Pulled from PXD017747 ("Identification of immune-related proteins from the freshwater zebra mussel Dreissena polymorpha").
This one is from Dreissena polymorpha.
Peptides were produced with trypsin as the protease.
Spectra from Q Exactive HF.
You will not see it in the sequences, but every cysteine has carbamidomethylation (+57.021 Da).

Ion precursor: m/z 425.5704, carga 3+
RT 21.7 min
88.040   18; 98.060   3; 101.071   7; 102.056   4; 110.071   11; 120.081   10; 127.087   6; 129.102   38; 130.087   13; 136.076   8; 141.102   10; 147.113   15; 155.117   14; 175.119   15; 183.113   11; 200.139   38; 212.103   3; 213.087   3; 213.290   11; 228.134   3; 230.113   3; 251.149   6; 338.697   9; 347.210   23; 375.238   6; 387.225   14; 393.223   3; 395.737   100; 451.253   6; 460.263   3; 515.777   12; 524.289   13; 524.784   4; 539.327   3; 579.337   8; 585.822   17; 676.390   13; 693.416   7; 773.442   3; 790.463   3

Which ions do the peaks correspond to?
imm Q = 101.071; imm E = 102.056; y1+ = 175.119; a2+ = 200.139; b2+ = 228.134; y6-NH3++ = 338.697; y6++ = 347.210; y7-NH3++ = 387.225; y7++ = 395.737; y8-H2O++ = 451.253; y8++ = 460.263; y9-NH3++ = 515.777; y9++ = 524.289; y5-NH3+ = 579.337; y6-NH3+ = 676.390; y6+ = 693.416; y7-NH3+ = 773.442; y7+ = 790.463

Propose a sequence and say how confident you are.
NLQEPPPRAPR, 0.99

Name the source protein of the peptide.
Uncharacterized protein (DPMN_074571, A0A9D3YK40), residues 66 to 76.

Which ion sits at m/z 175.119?
m/z: 175.119 | Ion: y1+ | Description: the last residue (R), charge 1+